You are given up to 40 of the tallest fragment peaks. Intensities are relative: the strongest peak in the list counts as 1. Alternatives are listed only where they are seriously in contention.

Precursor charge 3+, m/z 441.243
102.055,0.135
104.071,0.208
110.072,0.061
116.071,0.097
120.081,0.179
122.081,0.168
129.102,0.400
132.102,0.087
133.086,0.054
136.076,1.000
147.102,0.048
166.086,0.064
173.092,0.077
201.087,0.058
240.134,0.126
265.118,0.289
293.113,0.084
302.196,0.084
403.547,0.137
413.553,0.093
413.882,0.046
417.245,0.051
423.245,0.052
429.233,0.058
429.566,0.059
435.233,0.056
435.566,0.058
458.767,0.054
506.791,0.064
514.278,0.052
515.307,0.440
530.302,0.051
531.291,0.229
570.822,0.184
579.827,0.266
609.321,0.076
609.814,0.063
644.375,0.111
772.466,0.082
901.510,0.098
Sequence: YEKEKLNERL
Conf.: high, 99%
Modifications: none
Intensity explained: 58%
Backbone bonds with an ion: 8 of 9
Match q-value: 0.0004
Ions assigned: E immonium 102.055, y1 132.102, Y immonium 136.076, a2 265.118, b2 293.113, y3 417.245, precursor-H2O+++ 435.233, precursor-NH3+++ 435.566, y8-NH3++ 506.791, y8++ 515.307, y4 531.291, y9-H2O++ 570.822, y9++ 579.827, y5 644.375, y6 772.466, y7 901.510

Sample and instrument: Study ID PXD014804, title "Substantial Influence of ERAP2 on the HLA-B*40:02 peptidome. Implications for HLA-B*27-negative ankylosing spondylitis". Source species: Homo sapiens. Sample details: strain: HMy2.C1R transfected with HLA-B*40:02; material: B lymphoblastoid cells; extract: HLA class I-bound peptides (W6/32 immunoaffinity, acid elution). Was there a digestion step? No, the peptides were measured without protease treatment. The peptide ions were fragmented by HCD; the mass spectrometer was Q Exactive.